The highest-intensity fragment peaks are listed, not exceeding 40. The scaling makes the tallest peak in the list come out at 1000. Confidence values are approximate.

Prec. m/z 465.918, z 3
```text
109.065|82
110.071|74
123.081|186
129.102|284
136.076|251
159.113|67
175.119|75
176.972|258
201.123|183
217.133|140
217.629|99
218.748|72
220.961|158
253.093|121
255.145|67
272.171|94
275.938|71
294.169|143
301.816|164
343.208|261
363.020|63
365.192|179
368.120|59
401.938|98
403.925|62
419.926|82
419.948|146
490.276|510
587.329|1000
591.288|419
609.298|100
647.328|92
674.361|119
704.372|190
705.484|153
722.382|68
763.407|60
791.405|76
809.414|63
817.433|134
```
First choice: EPRPELSPFAPR - 99%
Modifications: none
Share of listed intensity explained: 54%
From protein: Polyribonucleotide nucleotidyltransferase (pnp, P72659)
Position in protein: 554-565
Organism: Synechocystis sp.
Measured neutral mass: 1394.732 Da
Order not shown by the fragments: E1-E5
Fragment ions:
y1+ 175.12
int LS 201.12
y2-NH3+ 255.15
y2+ 272.17
y5++ 294.17
y3+ 343.21
b3-H2O+ 365.19
y4+ 490.28
y5+ 587.33
b5-H2O+ 591.29
b5+ 609.30
y6+ 674.36
b6-H2O+ 704.37
b6+ 722.38
b7-H2O+ 791.41
b7+ 809.41

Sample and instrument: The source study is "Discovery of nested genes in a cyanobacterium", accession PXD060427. Sample origin: Synechocystis sp. PCC 6803. Experimental condition: strain: PCC 6803 wild type; material: cells; genotype: wild type carrying rhamnose-inducible FLAG-tagged protein plasmid; medium: CD medium, high-density cultivation; time: 24 h after rhamnose induction; extract: anti-FLAG co-immunoprecipitation eluate. Protease: trypsin. Acquisition was done on Q Exactive HF. Note that fragments of known charge are reported as if singly charged.